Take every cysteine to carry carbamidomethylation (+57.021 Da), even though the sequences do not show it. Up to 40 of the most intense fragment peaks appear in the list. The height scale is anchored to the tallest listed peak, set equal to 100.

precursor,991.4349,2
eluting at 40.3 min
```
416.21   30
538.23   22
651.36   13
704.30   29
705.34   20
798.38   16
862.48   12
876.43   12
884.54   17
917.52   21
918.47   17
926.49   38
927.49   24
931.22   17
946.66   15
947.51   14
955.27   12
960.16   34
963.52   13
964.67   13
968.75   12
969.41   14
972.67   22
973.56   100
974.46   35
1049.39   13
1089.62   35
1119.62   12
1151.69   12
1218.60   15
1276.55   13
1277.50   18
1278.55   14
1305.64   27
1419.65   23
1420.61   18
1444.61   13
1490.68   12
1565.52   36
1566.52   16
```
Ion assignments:
mz,ion
538.23,y4
651.36,y5 +I
798.38,y6 +M[+15.9949]
926.49,y7 +Q
1089.62,y8 +Y
1218.60,y9 +E
1305.64,y10 +S
1419.65,y11 +N
1490.68,y12 +A
884.54,y14++ +YN
1444.61,b12
876.43,b8-NH3
927.49,y7 isotope
1420.61,y11 isotope
ID: VDYNANSEYQM[+15.9949]INNYK (confidence 0.99)
PTMs: oxidation on M11; Molecular formula: C85H124N22O31S; Error: +1.5 ppm; Cleavages seen: 10 of 15; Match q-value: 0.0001; From protein: Microtubule-associated protein EB1 (CHLRE_17g741200v5, Q84TR5); Organism: Chlamydomonas reinhardtii; Order not shown by the fragments: V1-D2, Y3-N4, N13-K16

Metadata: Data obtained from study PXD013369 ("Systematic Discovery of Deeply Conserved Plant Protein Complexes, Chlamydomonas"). Origin (species): Chlamydomonas reinhardtii. Digested with trypsin. Fragmentation used: CID. The fragment scans are low resolution (about ±0.5 m/z).